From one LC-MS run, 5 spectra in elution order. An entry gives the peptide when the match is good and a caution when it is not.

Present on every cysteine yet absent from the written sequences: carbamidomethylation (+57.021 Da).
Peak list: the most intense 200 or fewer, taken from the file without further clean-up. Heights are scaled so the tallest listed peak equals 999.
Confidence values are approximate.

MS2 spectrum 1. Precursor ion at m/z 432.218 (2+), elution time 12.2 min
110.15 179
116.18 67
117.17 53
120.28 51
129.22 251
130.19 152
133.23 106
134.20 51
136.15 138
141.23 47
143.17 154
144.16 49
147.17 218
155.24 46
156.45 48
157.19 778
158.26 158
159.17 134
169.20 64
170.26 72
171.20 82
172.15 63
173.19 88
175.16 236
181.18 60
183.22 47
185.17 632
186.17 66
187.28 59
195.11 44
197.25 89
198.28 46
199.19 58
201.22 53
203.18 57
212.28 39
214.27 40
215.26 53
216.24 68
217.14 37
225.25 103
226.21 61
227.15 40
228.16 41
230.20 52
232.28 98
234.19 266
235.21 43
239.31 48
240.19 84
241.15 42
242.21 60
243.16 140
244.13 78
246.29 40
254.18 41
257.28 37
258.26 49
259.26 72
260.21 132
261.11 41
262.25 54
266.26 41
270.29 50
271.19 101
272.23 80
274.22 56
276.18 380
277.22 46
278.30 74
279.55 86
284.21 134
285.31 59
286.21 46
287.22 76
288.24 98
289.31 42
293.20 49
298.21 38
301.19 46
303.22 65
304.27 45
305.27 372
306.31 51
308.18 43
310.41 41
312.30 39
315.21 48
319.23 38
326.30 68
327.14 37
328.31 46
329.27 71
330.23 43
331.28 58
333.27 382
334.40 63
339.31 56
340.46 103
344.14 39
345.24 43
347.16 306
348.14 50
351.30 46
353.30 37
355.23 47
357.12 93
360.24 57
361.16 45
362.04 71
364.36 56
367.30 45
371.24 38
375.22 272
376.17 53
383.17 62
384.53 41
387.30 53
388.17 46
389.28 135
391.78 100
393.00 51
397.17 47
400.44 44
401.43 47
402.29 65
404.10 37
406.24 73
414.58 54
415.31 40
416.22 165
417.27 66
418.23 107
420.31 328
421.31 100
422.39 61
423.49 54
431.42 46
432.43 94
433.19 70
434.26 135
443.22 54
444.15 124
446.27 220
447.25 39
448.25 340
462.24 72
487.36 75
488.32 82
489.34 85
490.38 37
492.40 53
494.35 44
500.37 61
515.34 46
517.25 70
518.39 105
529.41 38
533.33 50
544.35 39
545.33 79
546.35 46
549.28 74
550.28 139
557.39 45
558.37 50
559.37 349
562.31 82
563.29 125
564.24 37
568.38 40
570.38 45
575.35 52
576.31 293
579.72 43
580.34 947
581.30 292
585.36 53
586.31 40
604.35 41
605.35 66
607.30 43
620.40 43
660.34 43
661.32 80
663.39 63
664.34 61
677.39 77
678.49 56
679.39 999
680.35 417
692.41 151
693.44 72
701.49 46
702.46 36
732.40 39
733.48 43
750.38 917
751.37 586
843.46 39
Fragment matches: 147.17 = y(1), 234.19 = y(2), 305.27 = y(3), 420.31 = y(4), 580.34 = y(5), 679.39 = y(6), 340.46 = y(6)++, 750.38 = y(7), 185.17 = b(2), 284.21 = b(3), 559.37 = b(5), 129.22 = y(1)-H2O, 288.24 = y(3)-NH3, 562.31 = y(5)-H2O, 563.29 = y(5)-NH3, 266.26 = b(3)-H2O, 157.19 = a(2), 421.31 = y(4) isotope, 564.24 = y(5)-NH3 isotope, 581.30 = y(5) isotope, 680.35 = y(6) isotope
Possible identities:
  LAVCDASK (confidence 0.99)

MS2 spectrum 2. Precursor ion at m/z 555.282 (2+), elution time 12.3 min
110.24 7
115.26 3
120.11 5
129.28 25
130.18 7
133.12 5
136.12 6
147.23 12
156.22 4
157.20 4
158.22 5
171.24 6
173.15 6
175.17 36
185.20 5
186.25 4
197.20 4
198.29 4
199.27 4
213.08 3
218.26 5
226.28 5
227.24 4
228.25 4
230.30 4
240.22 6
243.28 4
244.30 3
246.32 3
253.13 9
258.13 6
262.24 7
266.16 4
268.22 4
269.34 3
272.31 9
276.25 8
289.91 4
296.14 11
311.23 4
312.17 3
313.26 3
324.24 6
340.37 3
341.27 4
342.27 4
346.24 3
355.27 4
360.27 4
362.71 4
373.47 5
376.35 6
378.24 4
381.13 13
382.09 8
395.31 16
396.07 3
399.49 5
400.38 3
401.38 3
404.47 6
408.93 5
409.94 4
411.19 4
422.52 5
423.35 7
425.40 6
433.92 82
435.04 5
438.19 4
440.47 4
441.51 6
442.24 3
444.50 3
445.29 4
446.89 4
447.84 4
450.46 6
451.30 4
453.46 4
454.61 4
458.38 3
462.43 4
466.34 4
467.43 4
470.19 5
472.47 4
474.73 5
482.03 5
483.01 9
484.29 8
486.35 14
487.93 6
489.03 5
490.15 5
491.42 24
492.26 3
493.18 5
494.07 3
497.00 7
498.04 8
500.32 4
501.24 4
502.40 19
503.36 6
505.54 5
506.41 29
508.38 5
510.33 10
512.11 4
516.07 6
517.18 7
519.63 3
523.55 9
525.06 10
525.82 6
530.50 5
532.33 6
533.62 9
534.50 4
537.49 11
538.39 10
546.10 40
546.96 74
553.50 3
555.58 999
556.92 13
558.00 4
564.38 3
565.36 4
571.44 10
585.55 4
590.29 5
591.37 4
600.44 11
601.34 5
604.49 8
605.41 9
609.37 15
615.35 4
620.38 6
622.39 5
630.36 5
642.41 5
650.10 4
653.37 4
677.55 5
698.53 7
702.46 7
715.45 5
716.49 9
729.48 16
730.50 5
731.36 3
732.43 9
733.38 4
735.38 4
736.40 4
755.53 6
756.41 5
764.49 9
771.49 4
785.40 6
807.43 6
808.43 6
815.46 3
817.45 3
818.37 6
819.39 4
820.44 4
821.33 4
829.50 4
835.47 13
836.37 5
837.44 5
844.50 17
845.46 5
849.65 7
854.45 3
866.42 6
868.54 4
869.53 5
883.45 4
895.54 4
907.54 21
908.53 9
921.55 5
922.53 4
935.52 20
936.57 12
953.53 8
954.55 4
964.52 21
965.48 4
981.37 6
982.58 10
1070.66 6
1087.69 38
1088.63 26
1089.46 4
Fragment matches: no assignments
Possible identities: unknown

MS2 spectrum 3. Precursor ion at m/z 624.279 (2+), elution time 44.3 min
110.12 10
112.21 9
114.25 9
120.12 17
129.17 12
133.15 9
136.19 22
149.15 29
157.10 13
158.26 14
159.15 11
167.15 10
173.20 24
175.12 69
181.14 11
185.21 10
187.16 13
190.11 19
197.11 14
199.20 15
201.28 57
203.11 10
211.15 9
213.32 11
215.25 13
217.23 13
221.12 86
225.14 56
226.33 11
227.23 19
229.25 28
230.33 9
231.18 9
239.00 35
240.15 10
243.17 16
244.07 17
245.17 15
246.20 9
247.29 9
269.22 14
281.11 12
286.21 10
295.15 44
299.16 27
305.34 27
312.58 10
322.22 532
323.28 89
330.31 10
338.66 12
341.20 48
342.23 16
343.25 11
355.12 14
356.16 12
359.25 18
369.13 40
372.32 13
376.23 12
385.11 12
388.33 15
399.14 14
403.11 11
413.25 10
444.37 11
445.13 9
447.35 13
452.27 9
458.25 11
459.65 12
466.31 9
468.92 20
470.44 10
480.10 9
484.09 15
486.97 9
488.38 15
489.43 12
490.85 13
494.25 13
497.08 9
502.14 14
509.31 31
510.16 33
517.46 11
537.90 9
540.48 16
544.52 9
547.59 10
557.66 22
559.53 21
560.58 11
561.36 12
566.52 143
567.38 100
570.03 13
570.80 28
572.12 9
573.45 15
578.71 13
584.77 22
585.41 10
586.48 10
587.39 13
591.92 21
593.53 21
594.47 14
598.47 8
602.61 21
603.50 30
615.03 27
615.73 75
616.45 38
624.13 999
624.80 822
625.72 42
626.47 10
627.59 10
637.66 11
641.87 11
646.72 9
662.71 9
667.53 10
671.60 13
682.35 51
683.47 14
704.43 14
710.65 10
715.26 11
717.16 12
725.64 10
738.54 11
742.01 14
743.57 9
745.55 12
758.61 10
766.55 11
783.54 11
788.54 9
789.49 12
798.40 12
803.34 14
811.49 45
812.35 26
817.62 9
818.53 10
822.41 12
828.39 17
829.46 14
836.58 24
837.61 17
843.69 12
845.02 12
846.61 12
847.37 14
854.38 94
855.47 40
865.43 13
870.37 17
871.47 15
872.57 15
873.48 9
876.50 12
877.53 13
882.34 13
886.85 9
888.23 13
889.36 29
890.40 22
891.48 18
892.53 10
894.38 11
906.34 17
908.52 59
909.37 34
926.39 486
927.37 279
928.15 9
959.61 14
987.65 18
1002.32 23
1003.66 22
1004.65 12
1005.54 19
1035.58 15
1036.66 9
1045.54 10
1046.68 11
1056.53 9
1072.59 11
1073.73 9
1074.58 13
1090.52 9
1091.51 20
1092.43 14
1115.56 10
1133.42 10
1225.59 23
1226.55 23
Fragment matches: 175.12 = y(1), 322.22 = y(2), 494.25 = y(4), 682.35 = y(6), 906.34 = y(8), 811.49 = b(8), 926.39 = b(9), 157.10 = y(1)-H2O, 889.36 = y(8)-NH3, 908.52 = b(9)-H2O, 201.28 = a(2), 566.52 = y(10)++ or b(5), 120.12 = imm(F), 683.47 = y(6) isotope, 812.35 = b(8) isotope, 909.37 = b(9)-H2O isotope, 927.37 = b(9) isotope
Possible identities:
  DIISDTSGDFR and a sodium ion in place of a proton (+21.982 Da), position not fixed by the fragments (confidence 0.90)

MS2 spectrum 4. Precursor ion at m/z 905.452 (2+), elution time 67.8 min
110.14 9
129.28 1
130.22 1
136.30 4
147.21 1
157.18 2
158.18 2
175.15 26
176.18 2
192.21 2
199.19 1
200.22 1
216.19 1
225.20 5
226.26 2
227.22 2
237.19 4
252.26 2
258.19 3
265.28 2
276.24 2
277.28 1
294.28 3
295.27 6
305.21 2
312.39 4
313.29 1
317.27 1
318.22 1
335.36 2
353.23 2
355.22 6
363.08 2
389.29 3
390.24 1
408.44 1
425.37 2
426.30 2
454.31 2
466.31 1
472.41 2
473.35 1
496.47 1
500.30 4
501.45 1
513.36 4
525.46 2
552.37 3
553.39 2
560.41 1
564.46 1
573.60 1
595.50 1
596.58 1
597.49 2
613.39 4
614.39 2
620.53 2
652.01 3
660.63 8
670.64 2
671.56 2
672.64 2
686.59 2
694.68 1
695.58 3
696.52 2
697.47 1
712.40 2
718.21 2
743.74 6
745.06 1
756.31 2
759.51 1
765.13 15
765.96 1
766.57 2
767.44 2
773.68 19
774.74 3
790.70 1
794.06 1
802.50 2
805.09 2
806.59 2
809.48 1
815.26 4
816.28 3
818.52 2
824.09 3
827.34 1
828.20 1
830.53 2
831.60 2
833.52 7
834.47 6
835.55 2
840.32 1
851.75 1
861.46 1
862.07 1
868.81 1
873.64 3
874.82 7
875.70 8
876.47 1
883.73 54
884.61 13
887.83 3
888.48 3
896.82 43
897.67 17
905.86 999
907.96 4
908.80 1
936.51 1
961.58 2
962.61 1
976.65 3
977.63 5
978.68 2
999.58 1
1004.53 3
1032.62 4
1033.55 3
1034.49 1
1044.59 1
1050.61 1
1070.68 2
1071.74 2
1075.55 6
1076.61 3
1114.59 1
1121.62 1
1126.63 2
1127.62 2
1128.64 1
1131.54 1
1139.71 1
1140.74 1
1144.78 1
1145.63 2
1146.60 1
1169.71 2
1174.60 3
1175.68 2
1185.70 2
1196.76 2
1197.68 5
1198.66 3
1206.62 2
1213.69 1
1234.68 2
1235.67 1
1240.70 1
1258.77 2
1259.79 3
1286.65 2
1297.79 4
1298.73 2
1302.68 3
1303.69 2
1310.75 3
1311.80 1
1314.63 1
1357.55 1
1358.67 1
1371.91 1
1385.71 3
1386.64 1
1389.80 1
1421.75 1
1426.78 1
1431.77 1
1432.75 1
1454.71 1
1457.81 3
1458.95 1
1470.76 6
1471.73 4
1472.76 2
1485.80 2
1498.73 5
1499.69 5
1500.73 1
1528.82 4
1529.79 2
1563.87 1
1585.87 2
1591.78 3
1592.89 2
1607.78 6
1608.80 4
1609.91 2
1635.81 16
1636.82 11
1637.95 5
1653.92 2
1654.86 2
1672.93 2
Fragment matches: 175.15 = y(1), 425.37 = y(3), 597.49 = y(5), 999.58 = y(9), 1070.68 = y(10), 1169.71 = y(11), 773.68 = y(14)++, 265.28 = b(2), 513.36 = b(4), 1114.59 = b(10), 1213.69 = b(11), 1314.63 = b(12), 1385.71 = b(13), 1498.73 = b(14), 1635.81 = b(15), 295.27 = y(2)-NH3, 237.19 = a(2), 1470.76 = a(14), 1607.78 = a(15), 896.82 = precursor-H2O++, 110.14 = imm(H), 1071.74 = y(10) isotope, 1386.64 = b(13) isotope, 1499.69 = b(14) isotope, 1636.82 = b(15) isotope
Possible identities:
  YTPEQVAMATVTALHR plus a sodium ion in place of a proton (+21.982 Da), site not determined (confidence 0.90)

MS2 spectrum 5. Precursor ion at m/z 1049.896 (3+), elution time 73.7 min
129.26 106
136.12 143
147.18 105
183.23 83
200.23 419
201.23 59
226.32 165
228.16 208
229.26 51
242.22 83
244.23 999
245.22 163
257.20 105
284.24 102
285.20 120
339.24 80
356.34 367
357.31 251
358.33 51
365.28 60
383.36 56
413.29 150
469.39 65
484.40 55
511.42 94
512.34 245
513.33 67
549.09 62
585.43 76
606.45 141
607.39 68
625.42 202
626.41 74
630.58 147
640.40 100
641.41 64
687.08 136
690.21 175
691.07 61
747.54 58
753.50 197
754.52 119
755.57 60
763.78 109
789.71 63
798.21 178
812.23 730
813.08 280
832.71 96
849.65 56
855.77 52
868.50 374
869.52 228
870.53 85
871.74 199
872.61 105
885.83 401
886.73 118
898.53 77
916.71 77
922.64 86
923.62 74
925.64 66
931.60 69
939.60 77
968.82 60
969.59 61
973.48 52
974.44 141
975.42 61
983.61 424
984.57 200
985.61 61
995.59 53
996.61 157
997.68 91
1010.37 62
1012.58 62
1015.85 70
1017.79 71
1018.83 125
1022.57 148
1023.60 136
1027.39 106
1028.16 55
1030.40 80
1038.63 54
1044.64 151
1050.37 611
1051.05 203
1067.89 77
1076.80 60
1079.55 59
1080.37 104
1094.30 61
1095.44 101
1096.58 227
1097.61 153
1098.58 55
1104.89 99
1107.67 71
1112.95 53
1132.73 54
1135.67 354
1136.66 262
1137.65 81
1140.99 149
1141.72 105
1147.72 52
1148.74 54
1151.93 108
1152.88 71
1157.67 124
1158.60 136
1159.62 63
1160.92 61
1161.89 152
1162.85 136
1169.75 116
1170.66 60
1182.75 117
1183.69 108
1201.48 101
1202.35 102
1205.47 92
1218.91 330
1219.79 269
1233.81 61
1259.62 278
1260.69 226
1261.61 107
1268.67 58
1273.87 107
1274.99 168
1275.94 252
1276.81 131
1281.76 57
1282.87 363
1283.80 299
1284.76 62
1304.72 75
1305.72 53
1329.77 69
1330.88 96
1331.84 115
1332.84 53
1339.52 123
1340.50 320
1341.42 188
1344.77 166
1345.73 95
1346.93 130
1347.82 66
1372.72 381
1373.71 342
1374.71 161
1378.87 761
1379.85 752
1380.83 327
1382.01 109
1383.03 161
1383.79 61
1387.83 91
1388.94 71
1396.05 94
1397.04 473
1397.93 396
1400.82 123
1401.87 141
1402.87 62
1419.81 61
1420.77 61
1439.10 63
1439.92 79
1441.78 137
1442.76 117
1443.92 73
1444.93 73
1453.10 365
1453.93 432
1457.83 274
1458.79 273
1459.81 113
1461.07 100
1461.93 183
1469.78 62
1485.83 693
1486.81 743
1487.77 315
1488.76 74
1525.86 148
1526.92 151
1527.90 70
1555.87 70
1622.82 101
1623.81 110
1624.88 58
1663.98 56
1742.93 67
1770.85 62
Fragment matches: 147.18 = y(1), 244.23 = y(2), 357.31 = y(3), 585.43 = y(5), 996.61 = y(9), 1182.75 = y(11), 1281.76 = y(12), 1378.87 = y(13), 690.21 = y(13)++, 1525.86 = y(14), 763.78 = y(14)++, 1340.50 = y(23)++, 1397.04 = y(24)++, 1461.07 = y(25)++, 228.16 = b(2), 356.34 = b(3), 469.39 = b(4), 606.45 = b(5), 1096.58 = b(9), 1259.62 = b(10), 1372.72 = b(11), 1485.83 = b(12), 1622.82 = b(13), 885.83 = b(14)++, 983.61 = b(16)++, 1076.80 = b(18)++, 1346.93 = b(23)++, 1453.10 = b(25)++, 753.50 = y(7)-H2O, 1079.55 = b(9)-NH3, 200.23 = a(2), 1344.77 = a(11), 1457.83 = a(12), 339.24 = b(3)-NH3 or y(3)-H2O, 812.23 = b(13)++ or b(21)+++, 868.50 = y(8) or b(7), 1140.99 = y(20)++ or b(19)++, 136.12 = imm(Y), 358.33 = y(3) isotope, 607.39 = b(5) isotope, 754.52 = y(7)-H2O isotope, 997.68 = y(9) isotope, 1097.61 = b(9) isotope, 1183.69 = y(11) isotope, 1260.69 = b(10) isotope, 1373.71 = b(11) isotope, 1379.85 = y(13) isotope, 1486.81 = b(12) isotope, 1526.92 = y(14) isotope, 1623.81 = b(13) isotope
Possible identities:
  NLQLDYVDLYLIHFPVSVKPGEEVIPK with a sodium ion in place of a proton (+21.982 Da) (unlocalised) (confidence 0.90)

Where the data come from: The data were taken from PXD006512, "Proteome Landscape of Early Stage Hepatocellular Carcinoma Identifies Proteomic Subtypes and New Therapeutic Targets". This one is from Homo sapiens. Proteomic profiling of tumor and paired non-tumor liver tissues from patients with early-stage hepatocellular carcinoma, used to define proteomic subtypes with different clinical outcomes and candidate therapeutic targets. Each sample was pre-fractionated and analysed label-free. The digest was prepared with trypsin. The fragmentation method was HCD, and the measurements were made on Orbitrap Fusion. Expect fragment mass errors of up to 0.5 m/z.